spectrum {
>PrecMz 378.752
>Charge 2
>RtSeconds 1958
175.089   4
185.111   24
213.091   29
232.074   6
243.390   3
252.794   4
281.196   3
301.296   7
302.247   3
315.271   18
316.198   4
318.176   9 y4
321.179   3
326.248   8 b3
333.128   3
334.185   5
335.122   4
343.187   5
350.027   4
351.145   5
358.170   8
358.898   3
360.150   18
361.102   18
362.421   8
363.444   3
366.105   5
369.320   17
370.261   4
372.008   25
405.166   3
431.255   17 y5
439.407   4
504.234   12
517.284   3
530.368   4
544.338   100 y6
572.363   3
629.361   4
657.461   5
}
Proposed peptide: VLIIGGGK
Probability correct: 0.70
Observed mass: 755.489 Da

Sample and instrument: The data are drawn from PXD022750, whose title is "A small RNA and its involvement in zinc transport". Derived from Haloferax volcanii. Recorded for this sample: strain: H66; genotype: wild type; material: cells; extract: cytosolic fraction; medium: Hv-Ca medium with uracil; time: exponential phase (OD650 0.6-0.74). Proteolysis was carried out with trypsin. Instrument used: LTQ Orbitrap Velos. Fragmentation used: CID.